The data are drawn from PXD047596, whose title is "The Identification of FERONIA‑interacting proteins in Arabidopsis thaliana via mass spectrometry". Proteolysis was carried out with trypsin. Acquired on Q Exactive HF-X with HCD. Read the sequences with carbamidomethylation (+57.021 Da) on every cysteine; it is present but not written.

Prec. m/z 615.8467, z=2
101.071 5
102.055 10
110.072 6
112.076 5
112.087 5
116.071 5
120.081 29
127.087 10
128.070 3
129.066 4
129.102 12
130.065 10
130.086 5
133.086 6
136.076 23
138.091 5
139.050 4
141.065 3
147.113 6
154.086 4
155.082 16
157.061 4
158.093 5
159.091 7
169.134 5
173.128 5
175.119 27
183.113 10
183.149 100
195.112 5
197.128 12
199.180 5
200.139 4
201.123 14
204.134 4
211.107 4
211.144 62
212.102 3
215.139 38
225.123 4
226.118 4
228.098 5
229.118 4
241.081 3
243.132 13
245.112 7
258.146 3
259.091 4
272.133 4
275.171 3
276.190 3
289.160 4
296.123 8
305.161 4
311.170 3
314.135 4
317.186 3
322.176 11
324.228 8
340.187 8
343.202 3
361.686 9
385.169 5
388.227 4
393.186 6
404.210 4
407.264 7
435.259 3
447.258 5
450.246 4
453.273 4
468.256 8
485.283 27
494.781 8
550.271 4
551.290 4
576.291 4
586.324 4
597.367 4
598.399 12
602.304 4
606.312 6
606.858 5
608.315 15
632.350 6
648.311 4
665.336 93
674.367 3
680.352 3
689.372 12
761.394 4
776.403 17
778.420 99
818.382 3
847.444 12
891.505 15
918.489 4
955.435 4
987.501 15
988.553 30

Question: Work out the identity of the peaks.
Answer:
778.420  y8
665.336  y7
215.139  a2
988.553  y10
120.081  F immonium
175.119  y1
608.315  y6
891.505  y9
243.132  b2
322.176  b3-H2O
102.055  a1
494.781  y10^2+
340.187  b3
324.228  internal-LPI
112.087  R-NH3 immonium
158.093  y1-NH3
453.273  b4
450.246  y4
305.161  y2-NH3
761.394  y8-NH3
225.123  b2-H2O
551.290  y5
648.311  y7-NH3
435.259  b4-H2O

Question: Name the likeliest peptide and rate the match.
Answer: ELPIIGGTGAFR (confident, 99%)

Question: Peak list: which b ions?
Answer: b2, b3 and b4.

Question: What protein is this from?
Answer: Dirigent protein 1 (DIR1, Q9FIG6), residues 143 to 154; the same sequence is also encoded elsewhere (other genes: 1).

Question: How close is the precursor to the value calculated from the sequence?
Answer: Theoretical m/z 615.8457; mass error +1.6 ppm.